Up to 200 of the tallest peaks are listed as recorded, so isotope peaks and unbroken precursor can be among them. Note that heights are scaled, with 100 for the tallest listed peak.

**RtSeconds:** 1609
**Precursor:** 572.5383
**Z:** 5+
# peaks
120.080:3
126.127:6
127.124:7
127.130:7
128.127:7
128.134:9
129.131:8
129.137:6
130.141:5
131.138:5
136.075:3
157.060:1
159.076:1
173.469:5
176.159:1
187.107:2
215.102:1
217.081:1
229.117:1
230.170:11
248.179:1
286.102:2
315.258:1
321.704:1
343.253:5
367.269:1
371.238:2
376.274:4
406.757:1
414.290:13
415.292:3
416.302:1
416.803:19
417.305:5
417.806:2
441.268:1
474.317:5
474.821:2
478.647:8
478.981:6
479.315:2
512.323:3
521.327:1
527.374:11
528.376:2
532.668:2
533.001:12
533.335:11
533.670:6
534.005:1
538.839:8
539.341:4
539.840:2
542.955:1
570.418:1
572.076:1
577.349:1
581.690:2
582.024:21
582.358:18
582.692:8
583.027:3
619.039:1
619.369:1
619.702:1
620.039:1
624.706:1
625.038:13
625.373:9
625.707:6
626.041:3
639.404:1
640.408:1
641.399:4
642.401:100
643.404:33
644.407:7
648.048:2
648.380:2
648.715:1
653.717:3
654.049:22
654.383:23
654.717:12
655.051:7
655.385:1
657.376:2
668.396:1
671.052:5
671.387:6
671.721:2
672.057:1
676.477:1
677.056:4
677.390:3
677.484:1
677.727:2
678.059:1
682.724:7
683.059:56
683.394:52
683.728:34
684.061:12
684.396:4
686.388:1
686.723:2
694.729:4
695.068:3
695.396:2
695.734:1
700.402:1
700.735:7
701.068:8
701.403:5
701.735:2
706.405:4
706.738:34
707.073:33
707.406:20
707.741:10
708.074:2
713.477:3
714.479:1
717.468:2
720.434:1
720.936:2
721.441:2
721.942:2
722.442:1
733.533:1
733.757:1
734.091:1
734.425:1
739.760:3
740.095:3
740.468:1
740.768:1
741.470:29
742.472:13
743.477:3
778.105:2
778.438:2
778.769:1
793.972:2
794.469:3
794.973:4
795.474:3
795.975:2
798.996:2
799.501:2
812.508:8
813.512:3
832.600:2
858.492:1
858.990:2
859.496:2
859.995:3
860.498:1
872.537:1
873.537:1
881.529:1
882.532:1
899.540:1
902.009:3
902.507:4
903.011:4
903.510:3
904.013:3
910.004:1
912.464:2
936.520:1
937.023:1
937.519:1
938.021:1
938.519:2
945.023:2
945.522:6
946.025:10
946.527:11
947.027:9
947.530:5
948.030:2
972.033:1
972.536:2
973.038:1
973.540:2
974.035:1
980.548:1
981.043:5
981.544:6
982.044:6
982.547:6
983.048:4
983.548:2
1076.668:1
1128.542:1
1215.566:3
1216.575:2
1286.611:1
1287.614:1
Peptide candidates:
* (tmt)-IALDVASSEFYK(tmt)EDVK(tmt)K(tmt) (0.99)
Mods: a TMT 6/10/11-plex tag on the N-terminus, a TMT 6/10/11-plex tag on K12, a TMT 6/10/11-plex tag on K16 and a TMT 6/10/11-plex tag on K17
Monoisotopic mass: 2857.6612 Da
Precursor error: -2.1 ppm
Matched intensity: 75%
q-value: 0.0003
Protein's organism: Chaetomium thermophilum
Precursor neutral mass: 2857.655 Da
Identified fragments: imm. F = 120.080; reporter = 126.127; reporter = 127.124; reporter = 127.130; reporter = 128.127; reporter = 128.134; reporter = 129.131; reporter = 129.137; reporter = 130.141; reporter = 131.138; imm. Y = 136.075; internal-AS = 159.076; internal-DV-CO = 187.107; internal-DV = 215.102; internal-SE = 217.081; internal-LD = 229.117; cleaved tag = 230.170; a1 = 315.258; b1 = 343.253; y2²⁺ = 367.269; y1 = 376.274; b2 = 414.290; b2 isotope = 415.292; y3²⁺ = 416.803; y3²⁺ isotope = 417.305; y3²⁺ 2nd isotope = 417.806; y4²⁺ = 474.317; y4²⁺ isotope = 474.821; y6³⁺ = 478.647; y6³⁺ isotope = 478.981; y6³⁺ 2nd isotope = 479.315; internal-YK(tmt) = 521.327; b3 = 527.374; b3 isotope = 528.376; y7³⁺ = 533.001; y7³⁺ isotope = 533.335; y7³⁺ 2nd isotope = 533.670; y7³⁺ 3rd isotope = 534.005; y5²⁺ = 538.839; y5²⁺ isotope = 539.341; y5²⁺ 2nd isotope = 539.840; y8³⁺ = 582.024; y8³⁺ isotope = 582.358; y8³⁺ 2nd isotope = 582.692; y8³⁺ 3rd isotope = 583.027; y9³⁺ = 625.038; y9³⁺ isotope = 625.373; y9³⁺ 2nd isotope = 625.707; y9³⁺ 3rd isotope = 626.041; b4 = 642.401; b4 isotope = 643.404; b4 2nd isotope = 644.407; y10³⁺ = 654.049; y10³⁺ isotope = 654.383; y10³⁺ 2nd isotope = 654.717; y10³⁺ 3rd isotope = 655.051; internal-FYK(tmt) = 668.396; y11³⁺ = 683.059; y11³⁺ isotope = 683.394; y11³⁺ 2nd isotope = 683.728; y11³⁺ 3rd isotope = 684.061; internal-K(tmt)EDV = 701.403; y12³⁺ = 706.738; y12³⁺ isotope = 707.073; y12³⁺ 2nd isotope = 707.406; y12³⁺ 3rd isotope = 707.741; a5 = 713.477; a5 isotope = 714.479; y6²⁺ = 717.468; y2 = 733.533; y13³⁺ = 739.760; y13³⁺ isotope = 740.095; b5 = 741.470; b5 isotope = 742.472; b5 2nd isotope = 743.477; y14³⁺ = 778.105; y14³⁺ isotope = 778.438; y14³⁺ 2nd isotope = 778.769; y7²⁺ = 798.996; y7²⁺ isotope = 799.501; b6 = 812.508; b6 isotope = 813.512; y3 = 832.600; y8²⁺ = 872.537; b7-H2O = 881.529; b7-H2O isotope = 882.532; b7 = 899.540; y5 = 1076.668

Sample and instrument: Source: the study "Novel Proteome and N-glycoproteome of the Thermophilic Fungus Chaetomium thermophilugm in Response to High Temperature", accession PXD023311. Species of origin: Thermochaetoides thermophila. The sample: strain: CGMCC 3.17990; material: mycelium; medium: CCM medium; time: 3 days growth; temperature: 30, 50 and 55 °C mixed in one TMT set; fraction: 6. Digestion of the proteins employed trypsin. For these measurements the instrument was Q Exactive Plus and fragmentation was done by HCD.